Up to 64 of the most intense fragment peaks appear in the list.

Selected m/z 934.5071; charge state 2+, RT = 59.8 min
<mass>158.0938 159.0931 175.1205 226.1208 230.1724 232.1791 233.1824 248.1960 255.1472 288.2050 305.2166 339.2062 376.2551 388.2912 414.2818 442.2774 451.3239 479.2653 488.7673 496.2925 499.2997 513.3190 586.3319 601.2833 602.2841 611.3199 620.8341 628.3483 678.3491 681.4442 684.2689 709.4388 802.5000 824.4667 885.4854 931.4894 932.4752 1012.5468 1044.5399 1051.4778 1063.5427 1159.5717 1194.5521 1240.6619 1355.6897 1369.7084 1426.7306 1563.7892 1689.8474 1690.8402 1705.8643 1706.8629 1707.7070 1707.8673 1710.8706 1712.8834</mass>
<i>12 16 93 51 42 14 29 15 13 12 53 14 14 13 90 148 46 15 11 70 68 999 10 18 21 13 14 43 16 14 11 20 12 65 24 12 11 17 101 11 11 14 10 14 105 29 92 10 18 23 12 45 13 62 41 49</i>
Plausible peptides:
1. (+304.21)-HGPLDTSVEDPQLR (prob. 99%)
Chemical formula: C74[13C]7H131N21[15N]2O27 | Calculated mass: 1866.9760 Da | Mass error: +12.6 ppm | Share of listed intensity explained: 77% | Bond coverage: 9 of 13 | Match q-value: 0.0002 | From protein: Arf-GAP with GTPase, ANK repeat and PH domain-containing protein 2 (Agap2, Q3UHD9) | Position in protein: 1073-1086 | Order taken from the database: P3-L4, T6-S7, V8-E9, P11-Q12
Fragment assignments:
* 513.3190 = y4+
* 442.2774 = b1+
* 1355.6897 = b10+
* 1044.5399 = y9+
* 175.1205 = y1+
* 1426.7306 = y13+
* 414.2818 = a1+
* 496.2925 = y4-NH3+
* 499.2997 = b2+
* 824.4667 = b5+
* 305.2166 = intact tag
* 226.1208 = internal PQ
* 628.3483 = y5+
* 1369.7084 = y12+
* 709.4388 = b4+
* 1012.5468 = b7+
* 678.3491 = b10++
* 1159.5717 = y10+
* 339.2062 = internal PQL
* 1240.6619 = b9+
* 620.8341 = b9++
* 681.4442 = a4+
* 611.3199 = y5-NH3+
* 158.0938 = y1-NH3+
* 288.2050 = y2+
* 1563.7892 = b12-NH3+

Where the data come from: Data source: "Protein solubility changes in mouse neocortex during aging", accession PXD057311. The sample was obtained from Mus musculus. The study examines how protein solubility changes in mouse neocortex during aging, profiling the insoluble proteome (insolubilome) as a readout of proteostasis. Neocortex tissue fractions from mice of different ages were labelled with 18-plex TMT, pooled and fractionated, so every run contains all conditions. Recorded for this sample: run type: fraction series; material: neocortex; fraction: basic pH fraction 42. Digestion protease: trypsin. Instrument and fragmentation method: Orbitrap Exploris 480, HCD.